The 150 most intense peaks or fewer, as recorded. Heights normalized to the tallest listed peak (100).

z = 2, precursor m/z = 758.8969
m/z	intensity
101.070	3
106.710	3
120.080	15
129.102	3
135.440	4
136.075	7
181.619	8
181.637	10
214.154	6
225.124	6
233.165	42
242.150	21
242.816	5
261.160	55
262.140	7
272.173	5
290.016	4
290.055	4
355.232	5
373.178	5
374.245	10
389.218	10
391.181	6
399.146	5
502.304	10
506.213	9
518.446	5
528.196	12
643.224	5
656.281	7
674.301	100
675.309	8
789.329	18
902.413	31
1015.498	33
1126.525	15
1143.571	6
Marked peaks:
- y2, 262.14
- y3, 391.18
- y4, 506.21
- y6, 674.30
- y7, 789.33
- y8, 902.41
- y9, 1015.50
- b2, 261.16
- b3, 374.25
- b4, 502.30
- y1-H2O, 129.10
- y10-NH3, 1126.53
- a2, 233.17
- internal-IQ-CO, 214.15
- internal-IQ, 242.15
- internal-IQI, 355.23
- internal-FIQ, 389.22
- internal-PADED, 528.20
- Imm-Q, 101.07
- Imm-F, 120.08
- y6 M+1, 675.31
Assignment: LFIQIIDPADEDK (99%)
Calculated mass: 1515.7821 Da
Mass error: -1.9 ppm
Cleavages seen: 9 of 12
Neutral mass: 1515.779 Da
Stretches of unproven order: L1-F2, P8-A9, D12-K13

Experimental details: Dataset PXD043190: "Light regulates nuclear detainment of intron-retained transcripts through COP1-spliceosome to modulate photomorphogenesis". Source organism: Arabidopsis thaliana. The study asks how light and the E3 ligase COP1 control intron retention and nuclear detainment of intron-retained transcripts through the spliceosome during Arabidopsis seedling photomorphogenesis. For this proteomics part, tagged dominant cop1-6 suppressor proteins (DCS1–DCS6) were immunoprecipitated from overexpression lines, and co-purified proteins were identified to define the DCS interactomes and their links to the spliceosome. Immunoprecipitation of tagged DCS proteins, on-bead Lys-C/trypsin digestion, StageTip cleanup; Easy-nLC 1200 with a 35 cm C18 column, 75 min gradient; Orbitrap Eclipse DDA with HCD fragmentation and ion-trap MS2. Sample conditions: genotype: DCS1 overexpression (YFP tag); treatment: immunoprecipitation bait DCS1 (YFP tag). Proteins were digested with trypsin. These are HCD spectra.